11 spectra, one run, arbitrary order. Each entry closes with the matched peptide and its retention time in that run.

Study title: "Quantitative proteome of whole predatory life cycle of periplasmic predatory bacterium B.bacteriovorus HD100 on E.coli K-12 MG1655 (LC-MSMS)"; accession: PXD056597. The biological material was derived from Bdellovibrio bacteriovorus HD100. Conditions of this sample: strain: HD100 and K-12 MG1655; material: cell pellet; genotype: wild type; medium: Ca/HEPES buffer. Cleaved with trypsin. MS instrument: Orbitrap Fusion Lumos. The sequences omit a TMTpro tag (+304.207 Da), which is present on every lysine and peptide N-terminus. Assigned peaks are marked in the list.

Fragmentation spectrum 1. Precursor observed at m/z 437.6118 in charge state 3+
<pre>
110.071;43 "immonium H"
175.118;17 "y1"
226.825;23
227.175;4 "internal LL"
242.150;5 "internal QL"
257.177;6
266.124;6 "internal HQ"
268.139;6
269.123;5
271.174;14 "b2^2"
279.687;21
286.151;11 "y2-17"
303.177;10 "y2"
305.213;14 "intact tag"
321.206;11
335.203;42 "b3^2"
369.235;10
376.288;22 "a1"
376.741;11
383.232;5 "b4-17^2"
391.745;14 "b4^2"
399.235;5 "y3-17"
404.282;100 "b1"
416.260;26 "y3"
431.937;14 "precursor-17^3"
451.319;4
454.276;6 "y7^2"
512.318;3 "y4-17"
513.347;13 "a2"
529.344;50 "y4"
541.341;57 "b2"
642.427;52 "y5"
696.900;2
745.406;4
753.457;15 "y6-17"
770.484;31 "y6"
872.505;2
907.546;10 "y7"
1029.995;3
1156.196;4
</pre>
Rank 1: VHQLLLQR
Certainty: 0.99
Close rivals: nothing close
tR = 53.2 min

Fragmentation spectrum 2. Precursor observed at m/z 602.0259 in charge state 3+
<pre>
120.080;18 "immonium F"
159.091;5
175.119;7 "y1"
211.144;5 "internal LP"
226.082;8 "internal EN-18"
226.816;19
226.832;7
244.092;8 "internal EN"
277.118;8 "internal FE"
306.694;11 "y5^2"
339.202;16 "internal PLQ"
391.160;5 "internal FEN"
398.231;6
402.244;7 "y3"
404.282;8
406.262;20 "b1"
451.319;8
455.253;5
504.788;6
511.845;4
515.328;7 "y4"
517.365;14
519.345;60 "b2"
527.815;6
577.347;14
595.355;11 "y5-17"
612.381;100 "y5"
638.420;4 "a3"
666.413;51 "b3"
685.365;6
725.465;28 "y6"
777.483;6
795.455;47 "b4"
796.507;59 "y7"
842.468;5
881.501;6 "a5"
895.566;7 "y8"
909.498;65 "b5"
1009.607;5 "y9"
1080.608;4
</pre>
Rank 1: TIFENVALPLQVR
Certainty: 0.99
Close rivals: nothing close
tR = 87.0 min

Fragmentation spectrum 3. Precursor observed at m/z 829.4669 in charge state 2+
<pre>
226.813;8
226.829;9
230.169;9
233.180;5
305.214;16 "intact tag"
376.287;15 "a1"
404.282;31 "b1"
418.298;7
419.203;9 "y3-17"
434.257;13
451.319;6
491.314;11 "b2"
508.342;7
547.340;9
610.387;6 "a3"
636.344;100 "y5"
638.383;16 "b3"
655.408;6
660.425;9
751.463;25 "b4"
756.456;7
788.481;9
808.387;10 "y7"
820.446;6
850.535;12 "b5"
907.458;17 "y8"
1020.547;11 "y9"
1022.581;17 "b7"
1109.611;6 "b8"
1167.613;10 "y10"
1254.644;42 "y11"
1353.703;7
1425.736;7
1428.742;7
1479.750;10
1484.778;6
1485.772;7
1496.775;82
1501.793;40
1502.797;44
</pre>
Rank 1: VSFIVGDSLNFR
Certainty: 0.99
Close rivals: nothing close
tR = 85.3 min

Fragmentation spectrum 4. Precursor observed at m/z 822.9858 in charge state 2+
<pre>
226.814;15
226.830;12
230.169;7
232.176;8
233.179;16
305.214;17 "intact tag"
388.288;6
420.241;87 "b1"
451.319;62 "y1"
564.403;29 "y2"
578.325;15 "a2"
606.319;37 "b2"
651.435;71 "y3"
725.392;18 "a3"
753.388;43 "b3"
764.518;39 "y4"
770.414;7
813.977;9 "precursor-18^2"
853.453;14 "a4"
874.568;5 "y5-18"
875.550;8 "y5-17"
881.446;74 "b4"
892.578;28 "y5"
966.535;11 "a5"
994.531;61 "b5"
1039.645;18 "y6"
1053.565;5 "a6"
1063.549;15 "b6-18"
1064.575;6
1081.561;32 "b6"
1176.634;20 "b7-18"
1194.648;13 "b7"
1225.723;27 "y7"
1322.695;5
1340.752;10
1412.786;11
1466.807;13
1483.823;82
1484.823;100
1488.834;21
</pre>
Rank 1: DWFQLSLK
Certainty: 0.99
Close rivals: nothing close
tR = 86.7 min

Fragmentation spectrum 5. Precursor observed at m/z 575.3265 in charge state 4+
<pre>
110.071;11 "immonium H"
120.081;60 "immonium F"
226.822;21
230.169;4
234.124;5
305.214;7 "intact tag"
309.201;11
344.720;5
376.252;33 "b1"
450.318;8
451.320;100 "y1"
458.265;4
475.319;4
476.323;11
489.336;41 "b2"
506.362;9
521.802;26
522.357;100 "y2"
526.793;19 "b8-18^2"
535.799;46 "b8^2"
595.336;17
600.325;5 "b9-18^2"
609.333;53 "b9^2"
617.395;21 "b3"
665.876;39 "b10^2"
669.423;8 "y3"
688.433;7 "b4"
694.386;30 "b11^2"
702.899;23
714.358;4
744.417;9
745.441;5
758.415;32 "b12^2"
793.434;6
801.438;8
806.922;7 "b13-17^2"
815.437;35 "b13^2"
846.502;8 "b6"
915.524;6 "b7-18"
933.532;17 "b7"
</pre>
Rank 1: ALQAGTSHFLGQNFAK
Certainty: 0.99
Close rivals: nothing close
tR = 69.1 min

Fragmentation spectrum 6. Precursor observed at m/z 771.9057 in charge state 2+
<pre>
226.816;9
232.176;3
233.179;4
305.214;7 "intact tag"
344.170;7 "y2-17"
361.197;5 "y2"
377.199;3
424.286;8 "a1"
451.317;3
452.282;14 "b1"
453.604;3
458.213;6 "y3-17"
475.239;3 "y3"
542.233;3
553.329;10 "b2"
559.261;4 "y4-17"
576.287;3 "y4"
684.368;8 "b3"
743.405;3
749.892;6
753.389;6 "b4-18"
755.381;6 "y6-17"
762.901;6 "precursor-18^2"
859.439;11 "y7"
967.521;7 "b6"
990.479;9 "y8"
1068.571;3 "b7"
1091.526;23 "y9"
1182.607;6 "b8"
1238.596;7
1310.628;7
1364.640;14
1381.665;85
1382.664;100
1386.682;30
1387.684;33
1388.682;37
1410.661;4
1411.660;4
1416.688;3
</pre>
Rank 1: FTMSPVTNWR
Certainty: 0.99
Close rivals: nothing close
tR = 75.7 min

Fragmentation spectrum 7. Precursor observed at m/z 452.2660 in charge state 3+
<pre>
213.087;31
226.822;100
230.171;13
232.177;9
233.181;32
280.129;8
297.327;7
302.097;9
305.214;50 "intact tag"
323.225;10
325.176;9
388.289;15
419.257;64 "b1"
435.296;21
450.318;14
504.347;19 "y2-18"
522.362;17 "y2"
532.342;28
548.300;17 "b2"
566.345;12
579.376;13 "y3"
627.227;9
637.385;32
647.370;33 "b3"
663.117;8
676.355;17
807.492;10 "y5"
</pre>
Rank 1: NEVEGAK
Certainty: 0.98
Close rivals: nothing close
tR = 43.0 min

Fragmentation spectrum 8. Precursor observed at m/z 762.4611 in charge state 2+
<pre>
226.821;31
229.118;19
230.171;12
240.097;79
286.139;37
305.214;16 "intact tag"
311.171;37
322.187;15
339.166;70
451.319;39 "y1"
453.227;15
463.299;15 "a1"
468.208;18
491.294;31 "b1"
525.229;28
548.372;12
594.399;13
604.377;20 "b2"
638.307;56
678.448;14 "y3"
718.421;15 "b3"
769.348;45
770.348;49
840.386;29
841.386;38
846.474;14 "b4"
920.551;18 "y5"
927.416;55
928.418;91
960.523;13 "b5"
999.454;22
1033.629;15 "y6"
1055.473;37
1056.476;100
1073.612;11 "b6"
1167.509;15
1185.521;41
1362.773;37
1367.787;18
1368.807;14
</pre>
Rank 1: WLNQNLK
Certainty: 0.99
Close rivals: nothing close
tR = 69.2 min

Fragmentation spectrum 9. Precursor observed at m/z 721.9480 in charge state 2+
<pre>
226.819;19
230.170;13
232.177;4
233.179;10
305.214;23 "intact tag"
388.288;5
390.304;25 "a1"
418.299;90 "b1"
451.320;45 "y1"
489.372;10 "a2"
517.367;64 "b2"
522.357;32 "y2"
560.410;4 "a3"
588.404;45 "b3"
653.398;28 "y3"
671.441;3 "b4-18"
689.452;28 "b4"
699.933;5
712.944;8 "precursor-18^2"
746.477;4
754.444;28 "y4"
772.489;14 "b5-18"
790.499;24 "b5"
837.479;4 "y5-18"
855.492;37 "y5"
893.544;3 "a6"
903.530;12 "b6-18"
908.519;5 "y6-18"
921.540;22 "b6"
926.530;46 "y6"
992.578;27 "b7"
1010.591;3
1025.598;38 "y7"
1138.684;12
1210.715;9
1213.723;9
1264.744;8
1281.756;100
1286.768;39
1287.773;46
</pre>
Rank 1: LVATTMAK
Certainty: 0.99
Close rivals: nothing close
tR = 63.0 min

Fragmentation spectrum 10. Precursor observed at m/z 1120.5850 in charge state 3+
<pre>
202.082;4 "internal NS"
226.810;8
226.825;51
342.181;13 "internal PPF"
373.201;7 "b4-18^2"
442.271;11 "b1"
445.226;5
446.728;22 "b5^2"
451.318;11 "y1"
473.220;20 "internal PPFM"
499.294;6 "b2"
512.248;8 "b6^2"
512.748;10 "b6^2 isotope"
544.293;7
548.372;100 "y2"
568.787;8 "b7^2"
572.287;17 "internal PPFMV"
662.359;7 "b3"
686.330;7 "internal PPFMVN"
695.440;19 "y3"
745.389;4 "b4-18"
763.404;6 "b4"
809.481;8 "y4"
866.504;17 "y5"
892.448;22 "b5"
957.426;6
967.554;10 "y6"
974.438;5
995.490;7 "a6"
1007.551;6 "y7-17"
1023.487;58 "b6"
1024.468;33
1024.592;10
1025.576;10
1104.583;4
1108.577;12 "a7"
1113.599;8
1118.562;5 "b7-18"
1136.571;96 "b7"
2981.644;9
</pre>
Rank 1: HGYTEMIPPFMVNSNSLLGTGNFPK
Certainty: 0.99
Close rivals: nothing close
tR = 87.8 min

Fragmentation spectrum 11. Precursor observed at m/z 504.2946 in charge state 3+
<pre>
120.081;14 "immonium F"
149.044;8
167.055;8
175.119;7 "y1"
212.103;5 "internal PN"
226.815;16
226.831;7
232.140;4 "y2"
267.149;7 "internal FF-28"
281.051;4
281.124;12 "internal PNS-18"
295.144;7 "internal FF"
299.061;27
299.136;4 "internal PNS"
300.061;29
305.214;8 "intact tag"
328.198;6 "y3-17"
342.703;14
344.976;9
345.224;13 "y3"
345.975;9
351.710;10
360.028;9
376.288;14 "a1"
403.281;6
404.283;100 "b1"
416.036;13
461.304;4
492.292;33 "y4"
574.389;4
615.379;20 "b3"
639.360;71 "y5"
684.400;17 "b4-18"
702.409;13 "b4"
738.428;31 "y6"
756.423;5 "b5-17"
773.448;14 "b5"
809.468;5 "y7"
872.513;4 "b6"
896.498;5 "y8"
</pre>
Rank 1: VPNSAVFFLGR
Certainty: 0.99
Close rivals: nothing close
tR = 82.8 min